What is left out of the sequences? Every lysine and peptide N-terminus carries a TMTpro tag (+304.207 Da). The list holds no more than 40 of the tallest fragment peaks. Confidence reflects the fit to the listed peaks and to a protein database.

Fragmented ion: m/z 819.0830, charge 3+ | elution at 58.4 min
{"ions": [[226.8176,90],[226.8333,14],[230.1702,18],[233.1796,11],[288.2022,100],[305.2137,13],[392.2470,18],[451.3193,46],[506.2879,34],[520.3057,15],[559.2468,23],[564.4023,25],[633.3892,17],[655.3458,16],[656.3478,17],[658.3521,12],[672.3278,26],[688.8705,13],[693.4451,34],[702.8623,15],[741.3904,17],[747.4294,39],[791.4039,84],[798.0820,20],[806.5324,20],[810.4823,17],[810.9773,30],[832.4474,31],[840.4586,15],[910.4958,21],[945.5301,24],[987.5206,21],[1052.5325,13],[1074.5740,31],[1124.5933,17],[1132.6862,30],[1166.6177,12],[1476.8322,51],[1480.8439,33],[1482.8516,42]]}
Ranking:
1. TNLNYQQTHFVM(+15.99)SAPDIR - 90%
Mods: oxidation on M12
Intensity explained: 26%
Cleavages seen: 8 of 17
Observed mass: 2454.227 Da
Residues whose order the peaks leave open: T1-N2, T8-H9, F10-M12, S13-D16, I17-R18
Peak assignments:
y2 288.2022
intact tag 305.2137
b2 520.3057
b3 633.3892
y6 658.3521
b9²⁺ 702.8623
y7-CH4SO 741.3904
b4 747.4294
y8-CH4SO 840.4586
b5 910.4958
y9-CH4SO 987.5206
b7 1166.6177

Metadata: The protein sample was treated with trypsin for digestion. Mass spectrometer: Orbitrap Fusion Lumos.